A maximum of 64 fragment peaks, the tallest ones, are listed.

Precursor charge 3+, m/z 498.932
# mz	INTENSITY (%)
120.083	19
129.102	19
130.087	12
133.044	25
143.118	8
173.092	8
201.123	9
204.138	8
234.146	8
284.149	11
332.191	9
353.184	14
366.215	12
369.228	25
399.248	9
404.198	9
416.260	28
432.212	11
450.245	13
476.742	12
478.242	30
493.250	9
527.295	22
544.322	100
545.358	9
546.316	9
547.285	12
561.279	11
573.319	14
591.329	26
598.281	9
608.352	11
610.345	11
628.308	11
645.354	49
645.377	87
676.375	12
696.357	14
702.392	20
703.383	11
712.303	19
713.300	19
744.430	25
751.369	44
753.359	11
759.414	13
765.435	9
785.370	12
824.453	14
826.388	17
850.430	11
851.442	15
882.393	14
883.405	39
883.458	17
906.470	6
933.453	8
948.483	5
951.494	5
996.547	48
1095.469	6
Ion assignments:
- 416.260: y3+
- 544.322: y4+
- 645.377: y5+
- 744.430: y6+
- 478.242: b4+
- 591.329: b5+
- 751.369: b6+
- 850.430: b7+
- 951.494: b8+
- 527.295: y4-NH3+
- 573.319: b5-H2O+
- 933.453: b8-H2O+
- 450.245: a4+
- 493.250: p-NH3+++
- 133.044: immonium C(cam)
Call: [Carbamidomethyl]-SPHVLC[Carbamidomethyl]VTQQLR
Match confidence: low, 60%
Lower-ranked matches: SPH[Carbamidomethyl]VLC[Carbamidomethyl]VTQQLR (very low, 5%)
The peaks do not settle the modification site.
Precursor neutral mass: 1493.774 Da

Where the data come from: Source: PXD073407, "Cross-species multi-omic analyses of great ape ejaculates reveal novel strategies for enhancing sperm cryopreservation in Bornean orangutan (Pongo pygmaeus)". Species in the dataset: Pan troglodytes and Pongo pygmaeus. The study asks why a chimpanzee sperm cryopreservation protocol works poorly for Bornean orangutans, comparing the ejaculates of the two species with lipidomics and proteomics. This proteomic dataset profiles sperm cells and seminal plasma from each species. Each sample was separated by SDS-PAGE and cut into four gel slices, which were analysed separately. Digestion was done with trypsin. Note that the instrument was Orbitrap Fusion.